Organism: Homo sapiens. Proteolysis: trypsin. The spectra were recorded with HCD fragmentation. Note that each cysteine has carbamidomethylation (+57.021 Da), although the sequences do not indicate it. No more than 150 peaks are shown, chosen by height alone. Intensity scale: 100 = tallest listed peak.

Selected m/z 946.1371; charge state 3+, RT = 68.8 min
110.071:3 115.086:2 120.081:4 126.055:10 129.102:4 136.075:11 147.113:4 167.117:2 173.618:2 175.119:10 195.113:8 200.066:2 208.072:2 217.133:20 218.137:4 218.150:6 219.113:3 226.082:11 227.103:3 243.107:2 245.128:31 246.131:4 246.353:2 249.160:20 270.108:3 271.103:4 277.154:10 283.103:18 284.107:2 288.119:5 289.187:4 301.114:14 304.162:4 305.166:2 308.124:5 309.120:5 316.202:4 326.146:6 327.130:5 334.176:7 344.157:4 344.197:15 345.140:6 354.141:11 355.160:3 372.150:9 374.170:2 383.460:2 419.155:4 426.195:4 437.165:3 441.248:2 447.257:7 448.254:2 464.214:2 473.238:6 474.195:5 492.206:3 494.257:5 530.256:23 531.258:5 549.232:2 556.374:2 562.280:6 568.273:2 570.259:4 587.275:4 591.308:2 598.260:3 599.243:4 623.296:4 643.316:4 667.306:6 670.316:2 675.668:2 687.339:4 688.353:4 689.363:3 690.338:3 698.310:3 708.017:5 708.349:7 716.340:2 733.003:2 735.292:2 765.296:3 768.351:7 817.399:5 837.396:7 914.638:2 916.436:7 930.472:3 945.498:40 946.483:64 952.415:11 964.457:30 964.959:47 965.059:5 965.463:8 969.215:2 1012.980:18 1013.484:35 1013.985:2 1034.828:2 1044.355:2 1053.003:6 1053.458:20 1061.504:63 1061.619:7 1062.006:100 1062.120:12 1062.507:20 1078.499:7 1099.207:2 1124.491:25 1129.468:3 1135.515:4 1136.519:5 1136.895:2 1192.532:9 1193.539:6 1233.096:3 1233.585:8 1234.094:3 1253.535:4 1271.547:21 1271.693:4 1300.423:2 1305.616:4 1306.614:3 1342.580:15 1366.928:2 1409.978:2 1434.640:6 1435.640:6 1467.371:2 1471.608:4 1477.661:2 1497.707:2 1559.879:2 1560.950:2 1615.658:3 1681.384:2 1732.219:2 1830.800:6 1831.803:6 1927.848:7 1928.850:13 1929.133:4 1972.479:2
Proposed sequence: ENGAPFVPPPPALDELGGPGGVTHPEER (prob. 0.90)
Modified residues: none | Formula: C126H190N34O41 | Calculated monoisotopic mass: 2835.3828 Da | Error: +2.4 ppm | Matched intensity: 18% | Bond coverage: 6 of 27 | Protein match: Homeobox protein ARX (ARX, Q96QS3) | Position in protein: 177-204 | Order taken from the database: E1-G3, P5-G17, G18-H24, P25-E26
Assignments: 110.071 [immonium H], 120.081 [immonium F], 175.119 [y1], 226.082 [b2-H2O], 243.107 [int. NGA], 283.103 [b3-H2O], 284.107 [b3-H2O+i], 301.114 [b3], 304.162 [y2], 344.157 [a4], 344.197 [int. PFV], 354.141 [b4-H2O], 372.150 [b4], 441.248 [int. PFVP], 494.257 [int. PPALD], 530.256 [y4], 531.258 [y4+i], 568.273 [y11^2], 591.308 [int. PPPALD], 598.260 [b6-H2O], 599.243 [b6-NH3], 698.310 [b7-NH3], 1061.504 [y10-NH3]